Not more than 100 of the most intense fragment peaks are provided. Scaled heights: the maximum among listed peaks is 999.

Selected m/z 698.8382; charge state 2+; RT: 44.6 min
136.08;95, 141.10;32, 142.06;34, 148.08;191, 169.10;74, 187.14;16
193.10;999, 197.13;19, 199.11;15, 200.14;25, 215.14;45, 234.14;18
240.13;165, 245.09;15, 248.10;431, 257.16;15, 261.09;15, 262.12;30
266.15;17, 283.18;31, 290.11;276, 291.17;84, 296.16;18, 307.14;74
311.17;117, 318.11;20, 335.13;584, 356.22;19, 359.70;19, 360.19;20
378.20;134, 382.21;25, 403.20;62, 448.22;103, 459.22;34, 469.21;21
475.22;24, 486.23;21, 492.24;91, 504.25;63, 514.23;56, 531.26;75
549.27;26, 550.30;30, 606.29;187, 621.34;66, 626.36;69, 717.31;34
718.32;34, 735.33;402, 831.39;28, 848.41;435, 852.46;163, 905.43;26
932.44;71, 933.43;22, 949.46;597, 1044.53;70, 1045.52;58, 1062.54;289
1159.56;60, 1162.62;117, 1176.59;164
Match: [+57.0215]-YNLTLENNSGSK [likely]
Observed mass: 1395.662 Da
Marked peaks: 136.08 immonium Y; 187.14 int LT-28; 193.10 a1; 197.13 int LT-18; 215.14 int LT; 234.14 y2; 291.17 y3; 307.14 a2; 318.11 b2-17; 335.13 b2; 360.19 y4-18; 378.20 y4; 448.22 b3; 475.22 y5-17; 492.24 y5; 531.26 b4-18; 549.27 b4; 606.29 y6; 717.31 y7-18; 735.33 y7; 831.39 y8-17; 848.41 y8; 905.43 b7; 932.44 y9-17; 949.46 y9; 1044.53 y10-18; 1045.52 y10-17; 1062.54 y10; 1159.56 y11-17; 1176.59 y11

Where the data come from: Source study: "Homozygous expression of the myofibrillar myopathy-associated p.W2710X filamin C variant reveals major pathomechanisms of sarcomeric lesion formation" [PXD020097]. Organism of origin: Mus musculus. Protease used: trypsin. MS used: Q Exactive.